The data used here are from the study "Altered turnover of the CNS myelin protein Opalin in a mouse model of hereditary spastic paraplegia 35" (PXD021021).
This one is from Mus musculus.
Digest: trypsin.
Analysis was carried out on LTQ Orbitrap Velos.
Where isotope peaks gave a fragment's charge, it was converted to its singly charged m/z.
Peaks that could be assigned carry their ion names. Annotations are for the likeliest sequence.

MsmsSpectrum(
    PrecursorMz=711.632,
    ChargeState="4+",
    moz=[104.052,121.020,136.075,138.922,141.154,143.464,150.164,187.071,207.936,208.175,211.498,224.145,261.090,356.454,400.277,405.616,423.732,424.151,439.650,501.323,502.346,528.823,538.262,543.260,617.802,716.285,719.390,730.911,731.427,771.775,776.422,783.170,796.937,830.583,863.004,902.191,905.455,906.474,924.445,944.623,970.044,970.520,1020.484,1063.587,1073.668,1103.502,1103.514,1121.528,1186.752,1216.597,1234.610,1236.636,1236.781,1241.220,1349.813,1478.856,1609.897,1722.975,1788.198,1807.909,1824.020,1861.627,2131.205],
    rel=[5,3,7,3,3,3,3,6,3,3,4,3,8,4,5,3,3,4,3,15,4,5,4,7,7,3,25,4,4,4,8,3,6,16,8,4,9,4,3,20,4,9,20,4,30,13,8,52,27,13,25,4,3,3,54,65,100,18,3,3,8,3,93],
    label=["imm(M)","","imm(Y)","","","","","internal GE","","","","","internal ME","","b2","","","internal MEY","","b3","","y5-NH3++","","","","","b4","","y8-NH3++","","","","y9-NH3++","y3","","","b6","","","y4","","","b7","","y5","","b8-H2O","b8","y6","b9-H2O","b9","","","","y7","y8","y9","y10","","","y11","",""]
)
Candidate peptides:
1. [TMT6plex]-GITW[Dioxidation]GEDTLMEYLENPK[TMT6plex]K[TMT6plex] (probable)
Modifications: a TMT 6/10/11-plex tag on the N-terminus, dioxidation on W4, a TMT 6/10/11-plex tag on K17 and a TMT 6/10/11-plex tag on K18
Calculated monoisotopic mass: 2842.5031 Da
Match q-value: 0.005
Source protein: Cytochrome c, somatic (Cycs, P62897)
Protein positions: 57-74
Organism: Mus musculus